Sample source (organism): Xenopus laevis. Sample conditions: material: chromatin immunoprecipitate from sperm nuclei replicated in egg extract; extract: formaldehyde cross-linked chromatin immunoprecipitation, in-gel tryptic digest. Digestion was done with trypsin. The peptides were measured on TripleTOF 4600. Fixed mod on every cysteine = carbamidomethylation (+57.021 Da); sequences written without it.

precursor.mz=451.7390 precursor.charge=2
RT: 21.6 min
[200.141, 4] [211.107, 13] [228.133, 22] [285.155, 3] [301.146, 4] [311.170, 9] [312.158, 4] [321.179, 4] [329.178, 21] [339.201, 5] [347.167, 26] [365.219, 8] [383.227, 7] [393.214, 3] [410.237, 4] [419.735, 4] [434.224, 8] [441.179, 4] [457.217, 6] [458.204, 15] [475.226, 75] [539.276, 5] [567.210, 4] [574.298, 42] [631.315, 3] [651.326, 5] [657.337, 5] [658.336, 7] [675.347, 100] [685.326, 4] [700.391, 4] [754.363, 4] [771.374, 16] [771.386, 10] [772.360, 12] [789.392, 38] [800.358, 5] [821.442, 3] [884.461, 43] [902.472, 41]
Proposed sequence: LNTVQGDR
Confidence in the match: high
Modifications: none
Error: +1.9 ppm
Intensity explained: 77%
Cleavages seen: 5 of 7
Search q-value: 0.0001
Neutral mass: 901.463 Da
Annotation: 347.167 -> y3, 475.226 -> y4, 574.298 -> y5, 675.347 -> y6, 789.392 -> y7, 228.133 -> b2, 329.178 -> b3, 457.217 -> y4-H2O, 458.204 -> y4-NH3, 657.337 -> y6-H2O, 771.374 -> y7-H2O, 772.360 -> y7-NH3, 211.107 -> b2-NH3, 311.170 -> b3-H2O, 312.158 -> b3-NH3, 410.237 -> b4-H2O, 539.276 -> b5-NH3, 200.141 -> a2, 902.472 -> parent, 285.155 -> internal VQG